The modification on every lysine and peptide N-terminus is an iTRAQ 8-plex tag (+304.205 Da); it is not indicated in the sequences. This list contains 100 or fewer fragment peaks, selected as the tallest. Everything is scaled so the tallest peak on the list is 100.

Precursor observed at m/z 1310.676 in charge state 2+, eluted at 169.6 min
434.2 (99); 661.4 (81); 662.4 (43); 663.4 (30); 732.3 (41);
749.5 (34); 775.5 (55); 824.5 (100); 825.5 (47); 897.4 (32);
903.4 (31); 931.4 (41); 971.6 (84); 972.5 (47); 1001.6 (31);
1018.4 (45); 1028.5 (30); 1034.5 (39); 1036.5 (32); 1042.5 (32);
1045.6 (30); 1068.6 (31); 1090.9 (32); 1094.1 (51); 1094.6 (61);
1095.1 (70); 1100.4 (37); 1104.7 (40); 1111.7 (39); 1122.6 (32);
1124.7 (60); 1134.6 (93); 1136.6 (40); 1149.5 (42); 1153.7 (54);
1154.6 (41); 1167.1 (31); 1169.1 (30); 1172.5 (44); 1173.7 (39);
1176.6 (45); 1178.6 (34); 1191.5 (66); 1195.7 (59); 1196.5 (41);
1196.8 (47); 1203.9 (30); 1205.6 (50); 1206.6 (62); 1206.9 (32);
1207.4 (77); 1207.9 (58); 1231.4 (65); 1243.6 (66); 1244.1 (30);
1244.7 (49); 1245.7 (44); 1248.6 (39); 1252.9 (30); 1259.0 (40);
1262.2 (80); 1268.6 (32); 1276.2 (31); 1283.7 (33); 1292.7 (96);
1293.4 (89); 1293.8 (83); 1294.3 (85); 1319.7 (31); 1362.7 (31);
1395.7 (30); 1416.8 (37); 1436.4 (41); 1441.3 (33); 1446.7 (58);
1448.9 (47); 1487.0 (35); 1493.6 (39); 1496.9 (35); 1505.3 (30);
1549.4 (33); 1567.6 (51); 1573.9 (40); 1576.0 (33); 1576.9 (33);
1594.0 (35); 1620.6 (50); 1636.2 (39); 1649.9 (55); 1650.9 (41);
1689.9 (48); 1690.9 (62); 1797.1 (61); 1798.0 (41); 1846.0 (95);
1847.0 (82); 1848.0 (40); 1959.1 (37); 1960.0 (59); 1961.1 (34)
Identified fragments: {"y5": 661.4, "y6": 824.5, "y7": 971.6, "y8": 1134.6, "y9": 1205.6, "y12": 1576.0, "y13": 1689.9, "y15": 1846.0, "y16": 1959.1, "y18 2+": 1094.1, "b4": 775.5, "b7": 1045.6, "b12": 1649.9, "b13": 1797.1, "b14": 1960.0, "y6 iso1": 825.5, "y7 iso1": 972.5, "y12 iso1": 1576.9, "b12 iso1": 1650.9, "y13 iso1": 1690.9, "b13 iso1": 1798.0, "y15 iso1": 1847.0, "b14 iso1": 1961.1}
Sequence: EPMIGVNQELAYFYPELFR
How sure: 0.99
Modifications: only the fixed ones
Formula: C116[13C]7H182N27[15N]O33S
Theoretical neutral mass: 2619.3350 Da
Explained intensity: 28%
Backbone bonds with an ion: 10 of 18
Protein match: Alpha-S1-casein (CSN1S1, P02662)

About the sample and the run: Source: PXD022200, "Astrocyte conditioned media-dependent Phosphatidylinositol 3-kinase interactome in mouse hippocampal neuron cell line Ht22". The sample derives from Mus musculus. Light formalin crosslinking, p85 PI3K immunoprecipitation, urea denaturation, TCEP/4-vinylpyridine, trypsin digest, iTRAQ 8plex, pooled; C18 pH 2 cleanup plus high-pH RP fractions; 260-min nano-LC C18, Orbitrap Fusion SPS-MS3 reporter quantification. Experimental condition: strain: Ht22; material: cells; extract: PI3K p85 immunoprecipitate; mixed channels: astrocyte conditioned media x3, cell-free media x3, blocking-peptide negative control. Enzymatic digestion was performed using trypsin. The spectra come from Orbitrap Fusion, and fragmentation was by CID. Fragment tolerance: 0.5 m/z.